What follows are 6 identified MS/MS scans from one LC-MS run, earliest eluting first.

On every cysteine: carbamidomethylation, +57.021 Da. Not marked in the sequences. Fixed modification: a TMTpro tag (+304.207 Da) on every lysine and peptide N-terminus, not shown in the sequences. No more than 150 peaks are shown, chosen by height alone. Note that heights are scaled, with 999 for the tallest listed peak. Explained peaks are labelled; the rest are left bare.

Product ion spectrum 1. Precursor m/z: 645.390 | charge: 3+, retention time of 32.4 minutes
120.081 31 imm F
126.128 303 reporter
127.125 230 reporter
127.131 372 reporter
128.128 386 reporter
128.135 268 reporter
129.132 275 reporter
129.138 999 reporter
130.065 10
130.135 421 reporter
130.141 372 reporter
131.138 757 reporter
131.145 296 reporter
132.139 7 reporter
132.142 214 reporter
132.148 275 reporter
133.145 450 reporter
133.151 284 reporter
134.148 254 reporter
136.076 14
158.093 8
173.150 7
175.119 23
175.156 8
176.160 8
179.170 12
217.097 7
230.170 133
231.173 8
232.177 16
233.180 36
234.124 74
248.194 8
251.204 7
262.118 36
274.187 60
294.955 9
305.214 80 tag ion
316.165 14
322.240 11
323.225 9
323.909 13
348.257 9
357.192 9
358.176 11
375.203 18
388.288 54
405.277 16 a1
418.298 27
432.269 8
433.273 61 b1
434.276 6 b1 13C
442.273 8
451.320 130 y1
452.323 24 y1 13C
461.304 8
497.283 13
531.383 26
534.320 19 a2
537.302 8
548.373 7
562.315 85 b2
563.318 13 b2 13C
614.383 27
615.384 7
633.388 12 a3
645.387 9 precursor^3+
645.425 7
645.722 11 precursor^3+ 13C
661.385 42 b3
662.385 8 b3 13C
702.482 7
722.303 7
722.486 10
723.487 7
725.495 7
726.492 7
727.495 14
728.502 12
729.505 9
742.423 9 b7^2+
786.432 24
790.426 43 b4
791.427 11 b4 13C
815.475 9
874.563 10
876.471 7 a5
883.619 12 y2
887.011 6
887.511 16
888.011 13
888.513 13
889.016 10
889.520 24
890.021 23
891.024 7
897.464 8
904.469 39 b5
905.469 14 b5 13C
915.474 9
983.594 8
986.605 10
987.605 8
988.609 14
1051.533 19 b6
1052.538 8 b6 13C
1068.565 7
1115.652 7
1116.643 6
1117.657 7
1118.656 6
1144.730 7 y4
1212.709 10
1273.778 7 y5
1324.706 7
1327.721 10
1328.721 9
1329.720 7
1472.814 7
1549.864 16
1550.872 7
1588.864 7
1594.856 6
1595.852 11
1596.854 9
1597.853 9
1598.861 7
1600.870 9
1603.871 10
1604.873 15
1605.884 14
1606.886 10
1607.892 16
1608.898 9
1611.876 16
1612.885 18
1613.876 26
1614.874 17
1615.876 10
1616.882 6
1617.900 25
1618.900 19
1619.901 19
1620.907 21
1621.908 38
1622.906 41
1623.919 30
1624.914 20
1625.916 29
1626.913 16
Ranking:
  QEVENFKK	99%
Calculated mass: 1933.1454 Da | Matched intensity: 81% | Backbone bonds with an ion: 7 of 7 | Residues whose order the peaks leave open: none

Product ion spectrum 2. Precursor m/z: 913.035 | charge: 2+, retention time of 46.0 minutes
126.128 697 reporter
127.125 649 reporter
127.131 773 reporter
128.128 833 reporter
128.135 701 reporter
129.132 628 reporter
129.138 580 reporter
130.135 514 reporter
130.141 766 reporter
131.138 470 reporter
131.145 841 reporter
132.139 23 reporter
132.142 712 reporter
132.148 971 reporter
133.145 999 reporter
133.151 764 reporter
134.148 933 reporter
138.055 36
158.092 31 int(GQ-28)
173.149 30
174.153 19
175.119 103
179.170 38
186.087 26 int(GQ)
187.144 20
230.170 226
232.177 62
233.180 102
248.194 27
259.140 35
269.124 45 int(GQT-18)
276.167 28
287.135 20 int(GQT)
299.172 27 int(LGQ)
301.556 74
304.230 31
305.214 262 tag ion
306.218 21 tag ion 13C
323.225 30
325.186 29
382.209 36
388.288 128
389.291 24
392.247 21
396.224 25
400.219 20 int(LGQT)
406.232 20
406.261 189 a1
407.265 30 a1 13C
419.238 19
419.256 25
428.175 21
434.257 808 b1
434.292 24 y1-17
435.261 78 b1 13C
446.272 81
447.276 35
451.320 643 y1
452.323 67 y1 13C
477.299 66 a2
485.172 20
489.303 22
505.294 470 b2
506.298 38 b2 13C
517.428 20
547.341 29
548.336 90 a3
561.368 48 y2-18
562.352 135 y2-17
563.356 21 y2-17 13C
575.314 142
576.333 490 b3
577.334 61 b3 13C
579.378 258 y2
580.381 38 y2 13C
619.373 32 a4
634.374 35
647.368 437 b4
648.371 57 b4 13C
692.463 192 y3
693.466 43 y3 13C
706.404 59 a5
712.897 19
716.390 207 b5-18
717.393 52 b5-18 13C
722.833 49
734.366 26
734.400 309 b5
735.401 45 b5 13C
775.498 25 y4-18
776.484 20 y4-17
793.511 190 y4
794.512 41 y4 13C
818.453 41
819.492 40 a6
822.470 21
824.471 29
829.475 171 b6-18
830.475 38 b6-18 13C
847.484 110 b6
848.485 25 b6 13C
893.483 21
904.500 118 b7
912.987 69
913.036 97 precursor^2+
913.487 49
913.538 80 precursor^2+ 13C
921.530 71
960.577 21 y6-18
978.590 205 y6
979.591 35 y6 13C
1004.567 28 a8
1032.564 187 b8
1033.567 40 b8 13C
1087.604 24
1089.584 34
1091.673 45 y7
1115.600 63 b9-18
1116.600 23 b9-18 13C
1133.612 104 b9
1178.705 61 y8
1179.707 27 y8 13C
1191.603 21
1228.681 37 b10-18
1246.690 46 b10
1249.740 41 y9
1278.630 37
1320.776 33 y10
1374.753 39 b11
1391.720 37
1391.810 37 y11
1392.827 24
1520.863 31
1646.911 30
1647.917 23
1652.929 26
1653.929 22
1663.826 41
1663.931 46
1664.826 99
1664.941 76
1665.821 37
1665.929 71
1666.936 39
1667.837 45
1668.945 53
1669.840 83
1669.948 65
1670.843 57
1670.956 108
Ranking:
  EAAASLGQTLQK	99%
Calculated mass: 1824.0602 Da | Matched intensity: 86% | Backbone bonds with an ion: 11 of 11 | From protein: Similar to SUN2 (Predicted), isoform CRA_a (Sun2, A6HST7) | Location: 519-530 | Species: Rattus norvegicus | Residues whose order the peaks leave open: none

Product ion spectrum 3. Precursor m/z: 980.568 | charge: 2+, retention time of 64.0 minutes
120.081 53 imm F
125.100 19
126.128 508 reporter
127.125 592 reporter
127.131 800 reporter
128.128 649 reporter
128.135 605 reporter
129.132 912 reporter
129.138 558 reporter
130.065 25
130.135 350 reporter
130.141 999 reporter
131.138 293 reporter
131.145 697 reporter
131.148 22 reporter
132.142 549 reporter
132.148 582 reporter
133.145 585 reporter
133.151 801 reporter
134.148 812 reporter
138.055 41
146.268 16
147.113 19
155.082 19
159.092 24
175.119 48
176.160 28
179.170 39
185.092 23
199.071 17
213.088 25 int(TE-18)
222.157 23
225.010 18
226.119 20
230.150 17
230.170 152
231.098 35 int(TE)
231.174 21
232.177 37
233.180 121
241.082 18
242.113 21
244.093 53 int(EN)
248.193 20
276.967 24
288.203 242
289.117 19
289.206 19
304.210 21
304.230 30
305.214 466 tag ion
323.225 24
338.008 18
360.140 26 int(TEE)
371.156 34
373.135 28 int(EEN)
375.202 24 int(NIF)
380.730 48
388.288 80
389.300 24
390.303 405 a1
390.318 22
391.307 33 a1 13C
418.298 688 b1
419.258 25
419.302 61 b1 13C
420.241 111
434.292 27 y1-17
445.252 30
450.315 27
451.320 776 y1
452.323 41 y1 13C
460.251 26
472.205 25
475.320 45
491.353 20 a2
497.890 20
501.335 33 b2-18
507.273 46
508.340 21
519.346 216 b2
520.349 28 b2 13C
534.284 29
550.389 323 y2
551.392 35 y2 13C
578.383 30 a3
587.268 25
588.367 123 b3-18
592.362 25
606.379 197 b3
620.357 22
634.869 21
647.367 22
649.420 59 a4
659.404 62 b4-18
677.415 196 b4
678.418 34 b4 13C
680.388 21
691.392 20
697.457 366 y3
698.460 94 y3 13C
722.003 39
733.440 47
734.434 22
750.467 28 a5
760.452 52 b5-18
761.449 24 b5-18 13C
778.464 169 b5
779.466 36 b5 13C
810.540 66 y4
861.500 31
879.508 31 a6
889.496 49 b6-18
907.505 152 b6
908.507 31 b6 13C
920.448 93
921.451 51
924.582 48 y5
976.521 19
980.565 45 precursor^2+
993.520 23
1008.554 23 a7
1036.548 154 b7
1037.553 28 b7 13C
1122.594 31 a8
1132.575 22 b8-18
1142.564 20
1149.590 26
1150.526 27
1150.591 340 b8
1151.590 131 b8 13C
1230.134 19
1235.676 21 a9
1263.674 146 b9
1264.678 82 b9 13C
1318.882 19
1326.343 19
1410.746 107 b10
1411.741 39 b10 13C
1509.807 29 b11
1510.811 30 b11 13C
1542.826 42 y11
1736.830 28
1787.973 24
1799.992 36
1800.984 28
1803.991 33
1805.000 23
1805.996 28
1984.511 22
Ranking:
  ITSATEENIFVK	99%
Calculated mass: 1959.1174 Da | Matched intensity: 86% | Backbone bonds with an ion: 11 of 11 | Residues whose order the peaks leave open: none

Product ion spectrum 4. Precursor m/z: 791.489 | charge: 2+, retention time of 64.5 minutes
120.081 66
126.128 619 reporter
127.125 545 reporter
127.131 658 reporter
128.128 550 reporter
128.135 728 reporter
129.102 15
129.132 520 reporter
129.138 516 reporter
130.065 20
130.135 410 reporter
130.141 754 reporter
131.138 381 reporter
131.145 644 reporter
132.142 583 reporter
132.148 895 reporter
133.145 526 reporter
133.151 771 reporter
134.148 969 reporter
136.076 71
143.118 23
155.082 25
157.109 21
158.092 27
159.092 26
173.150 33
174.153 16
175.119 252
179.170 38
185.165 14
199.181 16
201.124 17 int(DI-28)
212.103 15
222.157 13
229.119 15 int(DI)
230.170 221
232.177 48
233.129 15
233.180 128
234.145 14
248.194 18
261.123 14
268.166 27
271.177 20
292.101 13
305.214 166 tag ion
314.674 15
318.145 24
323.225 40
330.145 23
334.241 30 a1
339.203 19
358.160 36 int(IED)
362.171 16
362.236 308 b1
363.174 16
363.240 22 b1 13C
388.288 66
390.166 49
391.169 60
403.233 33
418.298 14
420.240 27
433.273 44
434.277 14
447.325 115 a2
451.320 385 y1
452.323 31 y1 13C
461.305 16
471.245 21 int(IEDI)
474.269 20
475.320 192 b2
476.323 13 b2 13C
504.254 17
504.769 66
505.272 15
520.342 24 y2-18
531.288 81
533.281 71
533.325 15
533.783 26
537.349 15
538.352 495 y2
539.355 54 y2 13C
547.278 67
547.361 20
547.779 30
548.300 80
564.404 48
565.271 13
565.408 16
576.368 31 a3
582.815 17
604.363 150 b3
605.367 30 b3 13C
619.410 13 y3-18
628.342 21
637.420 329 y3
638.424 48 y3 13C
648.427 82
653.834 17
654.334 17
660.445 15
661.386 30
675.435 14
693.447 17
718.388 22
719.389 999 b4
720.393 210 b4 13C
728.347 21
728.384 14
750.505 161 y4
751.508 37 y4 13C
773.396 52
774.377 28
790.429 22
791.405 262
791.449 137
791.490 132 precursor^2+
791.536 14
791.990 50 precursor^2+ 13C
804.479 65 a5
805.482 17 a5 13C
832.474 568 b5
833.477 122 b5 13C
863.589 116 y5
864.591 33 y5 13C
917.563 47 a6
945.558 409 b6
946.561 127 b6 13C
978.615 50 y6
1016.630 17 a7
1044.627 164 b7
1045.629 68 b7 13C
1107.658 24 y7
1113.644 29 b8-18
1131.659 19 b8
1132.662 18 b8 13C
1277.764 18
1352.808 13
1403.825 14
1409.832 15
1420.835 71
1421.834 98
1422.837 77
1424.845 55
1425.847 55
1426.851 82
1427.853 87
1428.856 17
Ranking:
  GIEDIIVSK	99%
Calculated mass: 1580.9635 Da | Matched intensity: 81% | Backbone bonds with an ion: 8 of 8 | Residues whose order the peaks leave open: none

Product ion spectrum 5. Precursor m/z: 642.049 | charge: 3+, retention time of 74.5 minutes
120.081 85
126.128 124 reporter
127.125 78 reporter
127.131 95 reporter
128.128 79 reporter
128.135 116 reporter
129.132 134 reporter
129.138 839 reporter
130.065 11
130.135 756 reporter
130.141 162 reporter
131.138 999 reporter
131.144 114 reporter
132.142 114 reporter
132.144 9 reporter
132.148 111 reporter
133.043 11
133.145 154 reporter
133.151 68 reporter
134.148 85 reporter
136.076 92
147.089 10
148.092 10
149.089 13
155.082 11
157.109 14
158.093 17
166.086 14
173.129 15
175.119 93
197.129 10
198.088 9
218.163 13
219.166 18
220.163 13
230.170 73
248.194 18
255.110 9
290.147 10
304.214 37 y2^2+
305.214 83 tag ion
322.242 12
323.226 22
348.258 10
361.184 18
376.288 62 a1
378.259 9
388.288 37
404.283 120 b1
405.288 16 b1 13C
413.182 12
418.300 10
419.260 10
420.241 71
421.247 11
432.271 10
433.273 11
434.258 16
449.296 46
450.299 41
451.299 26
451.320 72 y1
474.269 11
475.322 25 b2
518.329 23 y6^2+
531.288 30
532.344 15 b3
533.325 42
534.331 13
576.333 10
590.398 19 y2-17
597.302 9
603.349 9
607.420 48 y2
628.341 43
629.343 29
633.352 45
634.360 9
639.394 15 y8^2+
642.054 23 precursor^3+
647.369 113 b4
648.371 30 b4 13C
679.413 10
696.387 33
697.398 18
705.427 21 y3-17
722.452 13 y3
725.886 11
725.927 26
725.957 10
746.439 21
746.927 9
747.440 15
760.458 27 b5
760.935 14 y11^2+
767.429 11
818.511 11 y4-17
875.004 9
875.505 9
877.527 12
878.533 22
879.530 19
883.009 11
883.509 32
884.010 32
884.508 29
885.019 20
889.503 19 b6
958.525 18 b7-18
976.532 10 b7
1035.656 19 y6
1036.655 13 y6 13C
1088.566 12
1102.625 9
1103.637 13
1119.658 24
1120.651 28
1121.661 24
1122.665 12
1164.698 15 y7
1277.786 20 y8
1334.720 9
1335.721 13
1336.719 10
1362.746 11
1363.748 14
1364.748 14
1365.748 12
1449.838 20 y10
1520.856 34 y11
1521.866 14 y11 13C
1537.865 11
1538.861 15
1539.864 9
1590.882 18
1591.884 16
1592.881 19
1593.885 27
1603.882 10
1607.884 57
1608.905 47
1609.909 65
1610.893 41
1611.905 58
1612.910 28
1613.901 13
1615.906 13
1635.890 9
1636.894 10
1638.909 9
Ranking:
  VAGDIESLLDRK	99%
Calculated mass: 1923.1286 Da | Matched intensity: 69% | Backbone bonds with an ion: 10 of 11 | From protein: Voltage-dependent calcium channel subunit alpha-2/delta-2 (Cacna2d2, Q8CFG6) | Location: 122-133 | Species: Rattus norvegicus | Residues whose order the peaks leave open: none

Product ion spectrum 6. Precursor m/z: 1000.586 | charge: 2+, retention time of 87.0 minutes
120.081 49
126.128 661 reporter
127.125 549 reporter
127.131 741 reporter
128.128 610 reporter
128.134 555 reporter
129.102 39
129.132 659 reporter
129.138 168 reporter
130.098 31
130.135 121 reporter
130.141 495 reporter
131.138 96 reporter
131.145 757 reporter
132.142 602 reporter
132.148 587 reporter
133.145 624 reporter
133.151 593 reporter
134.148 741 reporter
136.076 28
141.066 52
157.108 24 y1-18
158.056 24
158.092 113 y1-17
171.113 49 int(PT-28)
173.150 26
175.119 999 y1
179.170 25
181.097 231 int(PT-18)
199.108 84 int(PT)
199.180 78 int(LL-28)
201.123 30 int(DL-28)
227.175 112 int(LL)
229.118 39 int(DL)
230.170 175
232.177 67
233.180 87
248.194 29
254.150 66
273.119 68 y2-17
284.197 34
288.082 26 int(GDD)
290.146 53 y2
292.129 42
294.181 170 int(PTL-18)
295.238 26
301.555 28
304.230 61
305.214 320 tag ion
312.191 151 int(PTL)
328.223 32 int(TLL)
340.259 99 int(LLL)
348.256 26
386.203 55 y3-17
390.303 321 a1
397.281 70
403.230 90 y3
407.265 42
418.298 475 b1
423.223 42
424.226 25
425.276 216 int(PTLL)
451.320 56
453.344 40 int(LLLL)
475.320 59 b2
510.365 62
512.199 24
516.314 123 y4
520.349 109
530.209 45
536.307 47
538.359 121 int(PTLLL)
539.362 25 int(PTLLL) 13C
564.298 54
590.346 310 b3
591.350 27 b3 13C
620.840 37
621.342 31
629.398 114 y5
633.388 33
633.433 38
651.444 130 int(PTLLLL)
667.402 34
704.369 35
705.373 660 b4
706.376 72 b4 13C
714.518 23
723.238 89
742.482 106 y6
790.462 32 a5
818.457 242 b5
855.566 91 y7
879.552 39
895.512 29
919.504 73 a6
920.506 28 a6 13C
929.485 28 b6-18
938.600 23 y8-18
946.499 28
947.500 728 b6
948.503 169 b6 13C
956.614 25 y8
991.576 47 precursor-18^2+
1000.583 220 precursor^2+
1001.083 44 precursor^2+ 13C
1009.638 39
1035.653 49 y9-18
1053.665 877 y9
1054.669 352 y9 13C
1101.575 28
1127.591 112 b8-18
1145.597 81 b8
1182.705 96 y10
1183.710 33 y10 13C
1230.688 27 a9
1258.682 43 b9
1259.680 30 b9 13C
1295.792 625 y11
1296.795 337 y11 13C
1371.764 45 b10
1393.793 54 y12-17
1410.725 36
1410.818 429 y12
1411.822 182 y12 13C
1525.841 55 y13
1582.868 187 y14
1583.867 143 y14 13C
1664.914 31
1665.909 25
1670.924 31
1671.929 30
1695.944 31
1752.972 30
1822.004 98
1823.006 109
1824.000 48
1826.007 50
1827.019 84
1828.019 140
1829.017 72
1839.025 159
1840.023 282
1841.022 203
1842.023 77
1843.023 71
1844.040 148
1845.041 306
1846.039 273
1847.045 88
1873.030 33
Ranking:
  LGDDLEPTLLLLLDR	99%
Calculated mass: 1999.1526 Da | Matched intensity: 82% | Backbone bonds with an ion: 14 of 14 | From protein: Cullin-associated NEDD8-dissociated protein 2 (Cand2, Q9R0L4) | Location: 643-657 | Species: Rattus norvegicus | Residues whose order the peaks leave open: none

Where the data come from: Derived from Rattus norvegicus. Whole brain lysed in urea, Lys-C and trypsin digestion, 11-plex or 16-plex TMT labelling, offline basic reversed-phase fractionation, acidic LC-MS/MS on Orbitrap Fusion. The sample: material: whole brain. The peptides come from proteins digested with trypsin. The instrument in this experiment was Orbitrap Fusion; ions were fragmented by HCD.